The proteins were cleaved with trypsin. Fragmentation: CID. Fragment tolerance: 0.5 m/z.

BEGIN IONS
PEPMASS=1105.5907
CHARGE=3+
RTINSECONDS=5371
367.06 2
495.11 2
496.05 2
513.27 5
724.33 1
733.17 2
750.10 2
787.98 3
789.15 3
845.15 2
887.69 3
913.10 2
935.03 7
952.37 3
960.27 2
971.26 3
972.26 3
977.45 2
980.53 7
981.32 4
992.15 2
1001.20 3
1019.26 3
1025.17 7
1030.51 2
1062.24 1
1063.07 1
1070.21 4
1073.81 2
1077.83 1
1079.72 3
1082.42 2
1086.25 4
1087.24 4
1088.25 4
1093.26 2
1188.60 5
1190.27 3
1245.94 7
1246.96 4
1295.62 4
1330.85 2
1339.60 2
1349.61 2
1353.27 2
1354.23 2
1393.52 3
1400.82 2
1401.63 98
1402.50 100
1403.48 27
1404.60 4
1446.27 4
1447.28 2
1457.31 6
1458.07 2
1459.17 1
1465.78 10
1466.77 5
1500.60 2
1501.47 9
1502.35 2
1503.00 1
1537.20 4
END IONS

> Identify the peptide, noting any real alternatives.
ELAAQPDVDGFLVGGASLKPEFIDIINSATVK
ID confidence: secure

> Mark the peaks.
y10	1073.81
y12	1349.61
y14²⁺	787.98
y18²⁺	952.37
y19²⁺	980.53
y23²⁺	1188.60
y25²⁺	1295.62
y26²⁺	1353.27
y27²⁺	1401.63
y28²⁺	1465.78
y29²⁺	1501.47
b5	513.27

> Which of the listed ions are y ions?
y10, y12, y14, y18, y19, y23, y25, y26, y27, y28 and y29.

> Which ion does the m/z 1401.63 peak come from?
m/z 1401.63, ion y27²⁺, the last 27 residues (PDVDGFLVGGASLKPEFIDIINSATVK), charge 2+.